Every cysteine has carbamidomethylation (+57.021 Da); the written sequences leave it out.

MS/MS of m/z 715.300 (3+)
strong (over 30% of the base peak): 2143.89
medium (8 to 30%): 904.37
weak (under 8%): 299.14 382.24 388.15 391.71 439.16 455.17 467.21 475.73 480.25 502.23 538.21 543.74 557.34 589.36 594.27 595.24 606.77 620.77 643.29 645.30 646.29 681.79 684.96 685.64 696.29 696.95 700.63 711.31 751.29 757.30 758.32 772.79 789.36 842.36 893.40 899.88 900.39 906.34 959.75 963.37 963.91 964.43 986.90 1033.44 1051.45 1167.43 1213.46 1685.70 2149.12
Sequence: GCKDALKCCFFYCQMR (90%)
Mods: only the fixed ones
Formula: C90H138N26O25S5
Matched intensity: 58%
Bonds covered: 8 of 15
Protein: WAP four-disulfide core domain protein 15B (Wfdc15b, Q9JHY4)
Protein positions: 56-71
Ions assigned: 904.37 = y6 | 1051.45 = y7 | 842.36 = y12²⁺ | 899.88 = y13²⁺ | 963.91 = y14²⁺ | 696.29 = y15³⁺ | 645.30 = b6 | 467.21 = b8²⁺ | 620.77 = b10²⁺ | 2143.89 = precursor

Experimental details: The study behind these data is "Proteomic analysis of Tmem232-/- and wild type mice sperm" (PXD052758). Sampled organism(s): Mus musculus. Conditions of this sample: material: sperm from caudal epididymis; time: 8 weeks old; multiplexed genotypes: Tmem232 knockout and wild type. Enzymatic digestion was performed using trypsin. Tandem mass spectra were obtained on timsTOF Pro. The software merged each recognised isotope cluster into one peak at charge 1.